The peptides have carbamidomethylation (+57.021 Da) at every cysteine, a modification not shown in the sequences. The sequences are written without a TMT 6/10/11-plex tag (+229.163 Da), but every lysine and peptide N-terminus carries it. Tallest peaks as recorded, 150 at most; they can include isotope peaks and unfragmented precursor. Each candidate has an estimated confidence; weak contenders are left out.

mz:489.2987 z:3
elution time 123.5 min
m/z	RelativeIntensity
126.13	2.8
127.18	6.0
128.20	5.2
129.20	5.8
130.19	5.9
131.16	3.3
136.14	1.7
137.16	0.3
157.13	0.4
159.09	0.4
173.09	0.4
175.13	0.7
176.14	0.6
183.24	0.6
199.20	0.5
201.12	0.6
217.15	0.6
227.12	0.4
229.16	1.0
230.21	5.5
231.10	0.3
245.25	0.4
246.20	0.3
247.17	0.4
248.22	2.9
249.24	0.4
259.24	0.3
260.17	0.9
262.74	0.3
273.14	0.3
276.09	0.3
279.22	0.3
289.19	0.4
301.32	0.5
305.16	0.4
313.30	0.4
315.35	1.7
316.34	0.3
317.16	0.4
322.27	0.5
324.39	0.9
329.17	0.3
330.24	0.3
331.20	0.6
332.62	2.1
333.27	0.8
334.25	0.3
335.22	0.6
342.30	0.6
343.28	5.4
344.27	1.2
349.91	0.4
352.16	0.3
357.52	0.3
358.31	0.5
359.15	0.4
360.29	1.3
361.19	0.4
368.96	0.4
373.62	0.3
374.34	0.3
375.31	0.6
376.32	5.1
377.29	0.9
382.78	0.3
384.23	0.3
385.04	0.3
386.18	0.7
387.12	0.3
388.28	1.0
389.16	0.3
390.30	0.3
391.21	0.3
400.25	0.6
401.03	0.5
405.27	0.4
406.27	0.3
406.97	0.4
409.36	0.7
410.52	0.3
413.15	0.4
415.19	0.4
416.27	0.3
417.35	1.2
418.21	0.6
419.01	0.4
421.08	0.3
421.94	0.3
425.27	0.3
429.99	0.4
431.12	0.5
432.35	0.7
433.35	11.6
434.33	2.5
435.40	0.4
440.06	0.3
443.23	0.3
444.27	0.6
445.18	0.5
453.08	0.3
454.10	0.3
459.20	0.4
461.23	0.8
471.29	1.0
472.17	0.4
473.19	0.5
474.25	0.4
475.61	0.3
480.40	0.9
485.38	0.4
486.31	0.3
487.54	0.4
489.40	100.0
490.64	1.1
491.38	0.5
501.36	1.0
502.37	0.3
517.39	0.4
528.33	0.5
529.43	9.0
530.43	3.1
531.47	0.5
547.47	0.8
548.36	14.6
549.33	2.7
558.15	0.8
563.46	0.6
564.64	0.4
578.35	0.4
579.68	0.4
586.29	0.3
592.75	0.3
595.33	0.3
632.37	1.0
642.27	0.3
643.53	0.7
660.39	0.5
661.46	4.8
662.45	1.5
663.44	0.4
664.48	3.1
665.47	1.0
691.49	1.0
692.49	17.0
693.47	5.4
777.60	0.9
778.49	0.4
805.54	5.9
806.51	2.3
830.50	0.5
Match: IWYLLDGK
Confidence in the match: very strong
Modified residues: only the fixed ones | Monoisotopic mass: 1464.8746 Da | Precursor mass error: -0.2 ppm | Bond coverage: 7 of 7 | Order not shown by the fragments: none
Fragment assignments: 376.32 y1; 433.35 y2; 548.36 y3; 661.46 y4; 343.28 b1; 529.43 b2; 692.49 b3; 805.54 b4; 315.35 a1; 501.36 a2; 664.48 a3; 136.14 imm Y; 377.29 y1+i; 434.33 y2+i; 549.33 y3+i; 662.45 y4+i; 693.47 b3+i; 806.51 b4+i

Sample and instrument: The sample was taken from Homo sapiens. The protease here was trypsin. Acquisition details: instrument Orbitrap Fusion, fragmentation HCD. MS2 resolution: low (0.5 m/z tolerance).